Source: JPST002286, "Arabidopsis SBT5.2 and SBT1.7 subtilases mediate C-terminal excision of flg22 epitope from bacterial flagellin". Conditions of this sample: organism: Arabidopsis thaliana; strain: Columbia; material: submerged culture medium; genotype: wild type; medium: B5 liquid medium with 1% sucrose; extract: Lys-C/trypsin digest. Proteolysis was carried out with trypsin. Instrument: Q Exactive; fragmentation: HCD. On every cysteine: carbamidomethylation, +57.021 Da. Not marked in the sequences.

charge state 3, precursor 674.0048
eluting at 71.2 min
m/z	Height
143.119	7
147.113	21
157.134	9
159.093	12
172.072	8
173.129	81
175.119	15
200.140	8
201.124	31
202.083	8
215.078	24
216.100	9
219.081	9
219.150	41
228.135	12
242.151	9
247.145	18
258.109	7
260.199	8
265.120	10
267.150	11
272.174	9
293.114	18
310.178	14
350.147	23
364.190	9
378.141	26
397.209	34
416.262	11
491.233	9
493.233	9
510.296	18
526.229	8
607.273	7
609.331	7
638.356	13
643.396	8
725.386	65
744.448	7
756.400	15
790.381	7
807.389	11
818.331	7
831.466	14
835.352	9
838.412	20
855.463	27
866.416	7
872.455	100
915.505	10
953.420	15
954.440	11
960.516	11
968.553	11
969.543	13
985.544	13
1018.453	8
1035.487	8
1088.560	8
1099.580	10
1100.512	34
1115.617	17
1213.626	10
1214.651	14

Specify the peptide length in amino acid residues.
17 amino acid residues.

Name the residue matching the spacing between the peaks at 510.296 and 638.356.
Subtraction gives 128.060, which matches the residue mass of glutamine (Q) (128.059).

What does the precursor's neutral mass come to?
2018.993 Da, where the mass equals 3 times (m/z − 1.00728).

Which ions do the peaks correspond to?
147.113 → y1
310.178 → y2
397.209 → y3
510.296 → y4
638.356 → y5
725.386 → y6
872.455 → y7
985.544 → y8
1099.580 → y9
1213.626 → y10
201.124 → b2
364.190 → b3
493.233 → b4
807.389 → b7
1035.487 → b9
1018.453 → b9-NH3
173.129 → a2
200.140 → internal NL-CO
202.083 → internal SN
216.100 → internal SQ
228.135 → internal NL
242.151 → internal QL
265.120 → internal YE-CO
293.114 → internal YE

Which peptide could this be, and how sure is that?
SLYESNLNNLFSQLSYK
Est. probability: 99%